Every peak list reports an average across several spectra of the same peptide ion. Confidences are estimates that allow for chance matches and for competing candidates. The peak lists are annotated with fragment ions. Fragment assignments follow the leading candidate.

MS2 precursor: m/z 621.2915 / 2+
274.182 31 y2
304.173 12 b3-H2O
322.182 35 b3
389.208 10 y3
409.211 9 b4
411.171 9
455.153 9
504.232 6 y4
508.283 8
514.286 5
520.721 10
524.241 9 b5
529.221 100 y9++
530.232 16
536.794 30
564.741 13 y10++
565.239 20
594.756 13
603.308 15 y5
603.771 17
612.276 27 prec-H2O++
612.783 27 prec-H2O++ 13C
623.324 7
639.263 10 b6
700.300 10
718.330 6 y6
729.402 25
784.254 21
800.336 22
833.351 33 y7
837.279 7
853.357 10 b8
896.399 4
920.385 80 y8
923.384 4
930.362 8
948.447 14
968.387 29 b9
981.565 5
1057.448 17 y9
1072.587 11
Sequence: LAHSDDVDDVR (prob. 99%)
Mods: none
Elemental formula: C50H80N16O21
Theoretical neutral mass: 1240.5684 Da
Share of listed intensity explained: 64%

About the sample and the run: This one is from Zea mays. Frag. method: CID.